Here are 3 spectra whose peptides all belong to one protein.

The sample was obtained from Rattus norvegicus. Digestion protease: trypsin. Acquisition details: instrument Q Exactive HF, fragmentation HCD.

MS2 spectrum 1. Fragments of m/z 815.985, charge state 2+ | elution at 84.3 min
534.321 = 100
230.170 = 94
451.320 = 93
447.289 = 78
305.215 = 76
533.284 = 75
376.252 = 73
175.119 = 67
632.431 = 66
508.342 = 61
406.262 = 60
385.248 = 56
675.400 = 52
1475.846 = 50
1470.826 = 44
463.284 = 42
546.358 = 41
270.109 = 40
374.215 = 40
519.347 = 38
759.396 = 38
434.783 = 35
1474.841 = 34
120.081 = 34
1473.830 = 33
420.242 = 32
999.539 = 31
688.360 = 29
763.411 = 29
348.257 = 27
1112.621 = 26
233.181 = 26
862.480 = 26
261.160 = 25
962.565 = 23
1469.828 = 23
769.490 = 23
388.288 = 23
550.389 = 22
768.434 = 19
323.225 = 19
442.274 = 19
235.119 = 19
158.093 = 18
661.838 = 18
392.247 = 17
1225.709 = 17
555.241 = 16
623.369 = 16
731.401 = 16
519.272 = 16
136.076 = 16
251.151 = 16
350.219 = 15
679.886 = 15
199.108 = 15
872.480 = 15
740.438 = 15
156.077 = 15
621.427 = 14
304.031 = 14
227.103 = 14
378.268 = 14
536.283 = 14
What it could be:
- (tmtpro)-TILHVFLEQAR (prob. 99%)
Marked peaks: 305.215 = tag ion | 175.119 = y1 | 632.431 = b3 | 406.262 = b1 | 374.215 = y3 | 519.347 = b2 | 434.783 = b5(2+) | 120.081 = immonium F | 999.539 = y8 | 763.411 = y6 | 1112.621 = y9 | 862.480 = y7 | 769.490 = b4 | 158.093 = y1-NH3 | 1225.709 = y10 | 350.219 = int. LHV | 378.268 = a1

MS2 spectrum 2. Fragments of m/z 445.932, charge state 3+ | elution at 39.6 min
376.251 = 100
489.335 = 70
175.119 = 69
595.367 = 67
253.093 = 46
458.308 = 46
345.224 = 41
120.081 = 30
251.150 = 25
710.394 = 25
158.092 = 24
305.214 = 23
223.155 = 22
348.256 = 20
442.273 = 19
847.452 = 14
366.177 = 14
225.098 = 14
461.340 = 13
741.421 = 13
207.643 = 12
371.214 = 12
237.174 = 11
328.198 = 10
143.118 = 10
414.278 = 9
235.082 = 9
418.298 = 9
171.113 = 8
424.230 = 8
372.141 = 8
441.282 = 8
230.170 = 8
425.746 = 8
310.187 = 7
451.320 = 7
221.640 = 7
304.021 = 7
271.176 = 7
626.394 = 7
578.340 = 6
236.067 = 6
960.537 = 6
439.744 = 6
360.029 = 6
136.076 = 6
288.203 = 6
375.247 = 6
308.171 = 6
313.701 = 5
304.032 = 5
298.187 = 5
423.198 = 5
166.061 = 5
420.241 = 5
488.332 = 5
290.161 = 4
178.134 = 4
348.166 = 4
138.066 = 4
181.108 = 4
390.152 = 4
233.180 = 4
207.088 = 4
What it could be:
- (tmtpro)-ALHDHLGLR (prob. 99%)
Marked peaks: 376.251 = b1 | 489.335 = b2 | 175.119 = y1 | 595.367 = y5 | 253.093 = int. HD | 458.308 = y4 | 345.224 = y3 | 251.150 = int. LH | 710.394 = y6 | 158.092 = y1-NH3 | 305.214 = tag ion | 223.155 = int. LH-CO | 348.256 = a1 | 847.452 = y7 | 366.177 = int. LHD | 225.098 = int. HD-CO | 461.340 = a2 | 741.421 = b4 | 371.214 = b4(2+) | 328.198 = y3-NH3 | 143.118 = int. LG-CO | 171.113 = int. LG | 424.230 = y7(2+) | 441.282 = y4-NH3 | 271.176 = y2-NH3 | 626.394 = b3 | 578.340 = y5-NH3 | 960.537 = y8 | 439.744 = b5(2+) | 288.203 = y2 | 308.171 = int. HLG | 313.701 = b3(2+) | 298.187 = y5(2+) | 423.198 = int. DHLG | 390.152 = int. HDH

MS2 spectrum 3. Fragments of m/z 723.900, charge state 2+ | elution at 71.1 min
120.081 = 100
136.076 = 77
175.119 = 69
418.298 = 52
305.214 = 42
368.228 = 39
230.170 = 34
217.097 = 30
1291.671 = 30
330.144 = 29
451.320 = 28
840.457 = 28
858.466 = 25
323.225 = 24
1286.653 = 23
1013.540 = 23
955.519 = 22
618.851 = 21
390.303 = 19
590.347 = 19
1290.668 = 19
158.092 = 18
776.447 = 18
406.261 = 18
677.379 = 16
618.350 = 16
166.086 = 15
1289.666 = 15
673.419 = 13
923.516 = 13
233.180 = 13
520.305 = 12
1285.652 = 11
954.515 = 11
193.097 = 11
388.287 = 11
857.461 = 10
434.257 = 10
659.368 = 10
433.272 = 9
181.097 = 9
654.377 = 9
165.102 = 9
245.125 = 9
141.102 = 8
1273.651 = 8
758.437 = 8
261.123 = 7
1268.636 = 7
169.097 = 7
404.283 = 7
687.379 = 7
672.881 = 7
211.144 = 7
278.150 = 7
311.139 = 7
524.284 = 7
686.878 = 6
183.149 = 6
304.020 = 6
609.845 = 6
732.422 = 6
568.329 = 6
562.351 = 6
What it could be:
- (tmtpro)-EGVSVFYVSR (prob. 99%)
Marked peaks: 120.081 = immonium F | 136.076 = immonium Y | 175.119 = y1 | 305.214 = tag ion | 1013.540 = y9 | 590.347 = b3 | 158.092 = y1-NH3 | 776.447 = b5 | 406.261 = a1 | 677.379 = b4 | 923.516 = b6 | 434.257 = b1 | 659.368 = b4-H2O | 245.125 = y2-NH3 | 758.437 = b5-H2O | 524.284 = y4 | 562.351 = a3

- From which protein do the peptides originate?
  Long-chain fatty acid transport protein 2 (Slc27a2, P97524).

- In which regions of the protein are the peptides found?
  TILHVFLEQAR (54-64), ALHDHLGLR (94-102), EGVSVFYVSR (175-184).

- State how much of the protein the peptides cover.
  30 of the 620 residues, or 5%.